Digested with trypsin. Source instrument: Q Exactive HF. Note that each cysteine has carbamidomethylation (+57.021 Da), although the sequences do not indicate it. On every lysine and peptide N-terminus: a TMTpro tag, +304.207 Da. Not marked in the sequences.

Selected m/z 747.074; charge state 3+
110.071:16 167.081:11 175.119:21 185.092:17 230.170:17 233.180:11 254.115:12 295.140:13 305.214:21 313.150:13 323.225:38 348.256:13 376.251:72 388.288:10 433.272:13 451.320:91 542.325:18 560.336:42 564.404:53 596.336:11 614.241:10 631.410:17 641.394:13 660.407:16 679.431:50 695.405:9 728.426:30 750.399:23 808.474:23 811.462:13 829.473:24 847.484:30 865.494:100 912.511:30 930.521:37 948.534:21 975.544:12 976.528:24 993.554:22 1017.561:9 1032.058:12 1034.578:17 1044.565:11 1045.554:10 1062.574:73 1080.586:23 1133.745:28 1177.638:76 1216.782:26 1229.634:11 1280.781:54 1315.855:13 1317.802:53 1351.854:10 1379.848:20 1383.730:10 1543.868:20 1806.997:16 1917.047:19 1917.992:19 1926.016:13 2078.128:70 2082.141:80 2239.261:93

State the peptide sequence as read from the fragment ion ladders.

The precursor is at m/z 747.074, its charge is 3+, and its neutral mass is 2238.200 Da.

y ions in order from the C-terminus, measured from water plus a proton (19.018):
y1 451.320: +432.302 = K(+304.21)
y2 564.404: +113.084 = L/I
y3 679.431: +115.027 = D
y4 808.474: +129.043 = E
y5 865.494: +57.020 = G
y6 993.554: +128.060 = Q
y7 1080.586: +87.032 = S
y8 1177.638: +97.052 = P
Intact peptide (MH+) less the final y ion: 1061.57 = an unresolved gap

Starting from a proton (1.007), the b series reads from the N-terminus:
b1 376.251: +375.244 = A with the terminal +304.21
b3 560.336: +184.085 = a gap, perhaps P + S
b? 847.484: +287.148 = a gap, perhaps M + R
b? 948.534: +101.050 = T
b? 1062.574: +114.040 = N

What the steps support is A<gap 184.085><gap 287.148>TNPSQGEDLK; they leave the rest open. Any L could be I.

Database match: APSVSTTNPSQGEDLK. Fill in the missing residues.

The gap of 184.085 is PS, calculated 184.085.
The gap of 287.148 is VST, calculated 287.148.
Calculated mass 2238.199 Da; observed 2238.200 Da.

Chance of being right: 0.99
Annotated peaks: 865.494 -> y5 | 451.320 -> y1 | 1177.638 -> y8 | 1062.574 -> b8 | 376.251 -> b1 | 564.404 -> y2 | 679.431 -> y3 | 560.336 -> b3 | 930.521 -> b7-H2O | 728.426 -> b5-H2O | 847.484 -> b6 | 829.473 -> b6-H2O | 976.528 -> y6-NH3 | 1080.586 -> y7 | 808.474 -> y4 | 993.554 -> y6 | 305.214 -> intact tag | 948.534 -> b7 | 542.325 -> b3-H2O | 1034.578 -> a8 | 185.092 -> int. PS | 348.256 -> a1 | 295.140 -> int. TNP-H2O | 313.150 -> int. TNP | 641.394 -> b4-H2O | 975.544 -> y6-H2O | 1044.565 -> b8-H2O | 167.081 -> int. PS-H2O | 1229.634 -> b10-NH3 | 614.241 -> int. PSQGED | 1045.554 -> b8-NH3